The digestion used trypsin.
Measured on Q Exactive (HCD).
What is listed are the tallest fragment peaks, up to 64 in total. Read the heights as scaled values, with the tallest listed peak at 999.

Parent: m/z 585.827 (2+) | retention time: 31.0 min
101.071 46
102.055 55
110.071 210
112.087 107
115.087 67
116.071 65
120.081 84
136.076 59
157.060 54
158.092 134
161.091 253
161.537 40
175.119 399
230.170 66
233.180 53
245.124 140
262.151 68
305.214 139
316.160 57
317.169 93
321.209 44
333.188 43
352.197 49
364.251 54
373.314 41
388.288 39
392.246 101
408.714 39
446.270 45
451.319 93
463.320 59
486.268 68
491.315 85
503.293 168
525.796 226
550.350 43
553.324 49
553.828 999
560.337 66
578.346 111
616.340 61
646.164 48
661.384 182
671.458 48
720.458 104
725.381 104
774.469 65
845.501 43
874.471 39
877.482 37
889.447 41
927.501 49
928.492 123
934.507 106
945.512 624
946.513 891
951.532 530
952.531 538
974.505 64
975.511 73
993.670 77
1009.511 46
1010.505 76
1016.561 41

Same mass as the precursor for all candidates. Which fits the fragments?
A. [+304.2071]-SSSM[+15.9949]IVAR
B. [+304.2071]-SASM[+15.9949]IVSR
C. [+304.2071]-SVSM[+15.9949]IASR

Which one? C, [+304.2071]-SVSM[+15.9949]IASR. Totals of matched b and y ions: 2 for A, 3 for B and 8 for C.

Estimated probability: 99%
Fragment annotation:
m/z 112.087: imm(R-NH3)
m/z 158.092: y1-NH3
m/z 175.119: y1
m/z 245.124: y2-NH3
m/z 262.151: y2
m/z 305.214: tag ion
m/z 316.160: y3-NH3
m/z 333.188: y3
m/z 364.251: a1
m/z 392.246: b1
m/z 446.270: y4
m/z 463.320: a2
m/z 491.315: b2
m/z 550.350: a3
m/z 553.828: precursor-CH4SO^2+
m/z 560.337: b3-H2O
m/z 578.346: b3
m/z 616.340: y6-CH4SO
m/z 661.384: b4-CH4SO
m/z 725.381: b4
m/z 774.469: b5-CH4SO
m/z 845.501: b6-CH4SO